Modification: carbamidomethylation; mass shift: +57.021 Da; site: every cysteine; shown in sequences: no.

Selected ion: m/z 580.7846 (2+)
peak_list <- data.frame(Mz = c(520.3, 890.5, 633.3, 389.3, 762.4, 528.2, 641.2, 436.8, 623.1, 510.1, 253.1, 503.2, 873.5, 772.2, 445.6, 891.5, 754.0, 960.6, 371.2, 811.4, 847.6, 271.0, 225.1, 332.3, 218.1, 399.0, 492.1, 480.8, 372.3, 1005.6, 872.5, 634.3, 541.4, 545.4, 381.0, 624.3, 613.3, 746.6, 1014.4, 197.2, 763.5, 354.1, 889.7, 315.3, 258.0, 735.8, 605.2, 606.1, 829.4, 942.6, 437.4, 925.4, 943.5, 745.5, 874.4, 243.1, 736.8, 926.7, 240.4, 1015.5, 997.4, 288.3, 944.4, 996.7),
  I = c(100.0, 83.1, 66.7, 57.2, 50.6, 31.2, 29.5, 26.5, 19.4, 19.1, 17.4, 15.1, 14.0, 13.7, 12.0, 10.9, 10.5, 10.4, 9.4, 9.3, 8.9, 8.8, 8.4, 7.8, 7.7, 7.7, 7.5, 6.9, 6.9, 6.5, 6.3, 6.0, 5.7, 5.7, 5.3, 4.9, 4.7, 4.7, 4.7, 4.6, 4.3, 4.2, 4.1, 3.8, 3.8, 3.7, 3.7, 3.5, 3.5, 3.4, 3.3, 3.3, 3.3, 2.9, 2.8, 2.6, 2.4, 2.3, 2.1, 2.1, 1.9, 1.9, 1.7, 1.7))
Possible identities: {"[Acetyl]-LDQEIMGNAK": "65%"}
Assigned peaks: y2 (218.1), a2 (243.1), b2-H2O (253.1), b2 (271.0), y3-NH3 (315.3), y3 (332.3), a3 or y4-H2O (371.2), b3-H2O (381.0), y4 (389.3), y8-H2O 2+ (436.8), y8 2+ (445.6), y9 2+ or y5-NH3 (503.2), b4-H2O (510.1), y5 (520.3), b4 (528.2), a5 (613.3), b5-H2O (623.1), y6 (633.3), y6 isotope (634.3), b5 (641.2), y7 (762.4), y7 isotope (763.5), b6 (772.2), b7-H2O (811.4), b7 (829.4), y8-H2O (872.5), y8-NH3 (873.5), y8-NH3 isotope (874.4), y8 (890.5), y8 isotope (891.5), b8-H2O (925.4), b9-NH3 (997.4), y9 (1005.6), b9 (1014.4), b9 isotope (1015.5)

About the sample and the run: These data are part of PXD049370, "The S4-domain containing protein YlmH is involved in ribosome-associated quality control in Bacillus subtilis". Species of origin: Bacillus subtilis subsp. subtilis str. 168. Recorded for this sample: strain: 168; material: cells; medium: LB; extract: anti-FLAG affinity pull-down, in-gel tryptic digest. Proteolysis: trypsin. Which instrument? Q Exactive Plus. MS2 resolution: low (0.5 m/z tolerance).